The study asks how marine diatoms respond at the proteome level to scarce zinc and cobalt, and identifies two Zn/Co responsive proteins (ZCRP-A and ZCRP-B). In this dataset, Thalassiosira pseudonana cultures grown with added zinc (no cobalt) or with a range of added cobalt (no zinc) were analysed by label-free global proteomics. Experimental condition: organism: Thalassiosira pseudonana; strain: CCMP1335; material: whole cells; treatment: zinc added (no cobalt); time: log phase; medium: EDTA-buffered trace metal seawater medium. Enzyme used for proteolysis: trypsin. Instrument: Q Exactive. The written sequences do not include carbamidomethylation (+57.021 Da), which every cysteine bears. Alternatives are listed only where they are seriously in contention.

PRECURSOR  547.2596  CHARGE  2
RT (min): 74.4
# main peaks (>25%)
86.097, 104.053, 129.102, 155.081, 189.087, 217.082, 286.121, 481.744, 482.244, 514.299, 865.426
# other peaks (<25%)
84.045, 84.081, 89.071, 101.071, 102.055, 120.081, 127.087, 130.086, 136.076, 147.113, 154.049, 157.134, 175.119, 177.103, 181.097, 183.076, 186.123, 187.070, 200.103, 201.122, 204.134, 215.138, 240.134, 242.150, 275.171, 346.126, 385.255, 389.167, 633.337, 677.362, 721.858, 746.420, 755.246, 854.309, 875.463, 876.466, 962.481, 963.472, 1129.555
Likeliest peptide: MPGMYPAAAGK
Confidence in the match: high, 99%
PTMs: none
Formula: C48H76N12O13S2
Precursor error: -4.5 ppm
Backbone bonds with an ion: 8 of 10
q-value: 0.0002
Residues whose order the peaks leave open: P6-A8
Peak annotations: immonium K-NH3 (84.08) | immonium M (104.05) | y1-H2O (129.10) | y1-NH3 (130.09) | immonium Y (136.08) | y1 (147.11) | y2-H2O (186.12) | internal-AAG (200.10) | y2 (204.13) | internal-PAA (240.13) | y3 (275.17) | b3 (286.12) | y10^2+ (481.74) | y6 (514.30) | y7 (677.36) | y9 (865.43) | y10 (962.48)